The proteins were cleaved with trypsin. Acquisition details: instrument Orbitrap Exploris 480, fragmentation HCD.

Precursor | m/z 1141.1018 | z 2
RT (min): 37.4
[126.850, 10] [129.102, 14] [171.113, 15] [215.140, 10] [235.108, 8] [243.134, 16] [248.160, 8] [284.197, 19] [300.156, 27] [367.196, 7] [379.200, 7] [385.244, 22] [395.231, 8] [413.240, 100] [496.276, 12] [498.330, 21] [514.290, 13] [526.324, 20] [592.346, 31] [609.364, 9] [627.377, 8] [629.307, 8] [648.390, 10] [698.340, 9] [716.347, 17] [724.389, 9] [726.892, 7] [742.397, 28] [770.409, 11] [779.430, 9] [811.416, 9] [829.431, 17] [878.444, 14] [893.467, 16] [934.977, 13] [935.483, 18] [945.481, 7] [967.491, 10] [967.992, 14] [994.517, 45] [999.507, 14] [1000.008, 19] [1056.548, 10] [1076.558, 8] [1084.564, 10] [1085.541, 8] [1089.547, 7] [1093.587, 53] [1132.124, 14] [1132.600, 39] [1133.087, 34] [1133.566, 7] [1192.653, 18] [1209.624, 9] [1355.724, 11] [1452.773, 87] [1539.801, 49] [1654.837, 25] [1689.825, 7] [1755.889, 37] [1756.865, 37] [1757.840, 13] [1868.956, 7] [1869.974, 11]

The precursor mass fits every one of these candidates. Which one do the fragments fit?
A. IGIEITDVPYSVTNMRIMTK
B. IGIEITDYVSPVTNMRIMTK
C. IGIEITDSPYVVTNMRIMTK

C fits best. A count of matched b and y ions gives 22 for A, 22 for B and 28 for C.

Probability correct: 0.99
Identified fragments: 248.160 -> y2 | 379.200 -> y3 | 648.390 -> y5 | 779.430 -> y6 | 893.467 -> y7 | 994.517 -> y8 | 1093.587 -> y9 | 1192.653 -> y10 | 1355.724 -> y11 | 1452.773 -> y12 | 726.892 -> y12²⁺ | 1539.801 -> y13 | 770.409 -> y13²⁺ | 1654.837 -> y14 | 1755.889 -> y15 | 878.444 -> y15²⁺ | 1868.956 -> y16 | 934.977 -> y16²⁺ | 999.507 -> y17²⁺ | 1084.564 -> y19²⁺ | 171.113 -> b2 | 284.197 -> b3 | 413.240 -> b4 | 526.324 -> b5 | 627.377 -> b6 | 742.397 -> b7 | 829.431 -> b8 | 1089.547 -> b10 | 129.102 -> y1-H2O | 1076.558 -> y9-NH3 | 395.231 -> b4-H2O | 609.364 -> b6-H2O | 724.389 -> b7-H2O | 811.416 -> b8-H2O | 385.244 -> a4 | 498.330 -> a5 | 1132.600 -> precursor-NH3²⁺ | 215.140 -> IT internal | 243.134 -> IE internal | 300.156 -> GIE internal | 1000.008 -> y17²⁺ 13C | 1869.974 -> y16 13C
Likely also present: SFLPTIFEHPYEIDPKYGK, charge 2, m/z 1141.08; its peaks: 235.108 -> b2 | 367.196 -> y3 | 592.346 -> y5 | 935.483 -> b8 | 1209.624 -> y10 | 1689.825 -> b14